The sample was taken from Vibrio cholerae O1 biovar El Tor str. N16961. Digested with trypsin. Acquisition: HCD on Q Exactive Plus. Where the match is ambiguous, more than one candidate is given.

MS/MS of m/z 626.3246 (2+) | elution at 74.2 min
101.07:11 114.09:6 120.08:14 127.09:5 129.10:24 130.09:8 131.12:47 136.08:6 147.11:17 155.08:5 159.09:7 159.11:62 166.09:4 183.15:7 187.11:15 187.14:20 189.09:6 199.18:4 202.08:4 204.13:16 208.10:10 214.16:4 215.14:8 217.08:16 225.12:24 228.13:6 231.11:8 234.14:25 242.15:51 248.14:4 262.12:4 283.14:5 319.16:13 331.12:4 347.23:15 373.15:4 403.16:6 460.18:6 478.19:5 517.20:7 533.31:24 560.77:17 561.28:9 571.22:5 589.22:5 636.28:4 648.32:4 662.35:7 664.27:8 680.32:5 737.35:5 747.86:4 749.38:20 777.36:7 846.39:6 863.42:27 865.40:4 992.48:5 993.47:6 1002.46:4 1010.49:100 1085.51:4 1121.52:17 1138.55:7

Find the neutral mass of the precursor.
Taking the proton mass 1.00728 off the m/z and then multiplying by 2 gives 1250.635 Da.

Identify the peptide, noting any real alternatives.
IQFNSEWLSK
Confidence: firm

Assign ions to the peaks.
m/z 1010.49: y8
m/z 242.15: b2
m/z 863.42: y7
m/z 234.14: y2
m/z 129.10: y1-H2O
m/z 533.31: y4
m/z 225.12: b2-NH3
m/z 749.38: y6
m/z 1121.52: y9-NH3
m/z 147.11: y1
m/z 560.77: y9-H2O²⁺
m/z 217.08: int(SE)
m/z 347.23: y3
m/z 120.08: imm F
m/z 101.07: imm Q
m/z 130.09: y1-NH3
m/z 662.35: y5
m/z 1138.55: y9
m/z 159.09: imm W
m/z 517.20: int(NSEW)
m/z 403.16: int(SEW)
m/z 993.47: y8-NH3
m/z 846.39: y7-NH3
m/z 189.09: int(SE-CO)
m/z 478.19: int(FNSE)
m/z 992.48: y8-H2O
m/z 214.16: a2
m/z 331.12: int(NSE)
m/z 202.08: int(NS)
m/z 262.12: int(FN)

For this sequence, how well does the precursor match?
Error +4.1 ppm vs. calculated m/z 626.3220.

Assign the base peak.
m/z 1010.49 represents y8, namely the last 8 residues (FNSEWLSK), charge 1+.

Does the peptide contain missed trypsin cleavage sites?
None present.